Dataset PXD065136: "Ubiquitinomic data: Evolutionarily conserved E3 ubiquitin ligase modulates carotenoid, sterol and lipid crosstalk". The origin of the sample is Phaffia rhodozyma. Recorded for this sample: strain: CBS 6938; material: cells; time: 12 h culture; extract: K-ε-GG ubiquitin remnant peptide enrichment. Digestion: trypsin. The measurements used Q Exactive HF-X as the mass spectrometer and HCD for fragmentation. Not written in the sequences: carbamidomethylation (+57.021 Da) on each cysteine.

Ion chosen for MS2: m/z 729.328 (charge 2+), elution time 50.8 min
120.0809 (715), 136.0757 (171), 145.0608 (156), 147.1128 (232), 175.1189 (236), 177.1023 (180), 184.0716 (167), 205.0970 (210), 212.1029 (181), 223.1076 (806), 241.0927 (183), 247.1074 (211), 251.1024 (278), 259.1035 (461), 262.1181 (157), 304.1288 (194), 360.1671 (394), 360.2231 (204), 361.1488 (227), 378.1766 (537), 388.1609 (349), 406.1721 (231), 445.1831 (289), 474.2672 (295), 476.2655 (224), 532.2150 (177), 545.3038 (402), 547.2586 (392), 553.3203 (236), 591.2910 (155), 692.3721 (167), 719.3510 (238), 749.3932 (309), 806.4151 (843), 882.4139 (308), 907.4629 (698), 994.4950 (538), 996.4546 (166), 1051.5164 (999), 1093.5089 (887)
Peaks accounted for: 175.1189 -> y1; 476.2655 -> y4; 591.2910 -> y5; 719.3510 -> y6; 882.4139 -> y7; 996.4546 -> y8; 1093.5089 -> y9; 547.2586 -> y9++; 251.1024 -> b2; 223.1076 -> a2; 136.0757 -> Imm-Y
Candidate sequences:
1) SYNPNYQDMAVR | very strong
PTMs: none
Molecular formula: C62H92N18O21S
Bonds covered: 8 of 11
Protein match: Glucosidase 2 subunit beta (A0A0F7SVF7)
Protein positions: 249-260
Taxon: Phaffia rhodozyma
Order not shown by the fragments: S1-Y2, M9-V11
Probable second peptide in the scan: GSGGFGSTGGFANNVK, 2+, precursor 728.84. Ions: 145.0608 -> b2; 147.1128 -> y1; 259.1035 -> b4; 360.2231 -> y3; 406.1721 -> b5; 474.2672 -> y4; 545.3038 -> y5; 692.3721 -> y6; 749.3932 -> y7; 806.4151 -> y8; 907.4629 -> y9; 994.4950 -> y10; 1051.5164 -> y11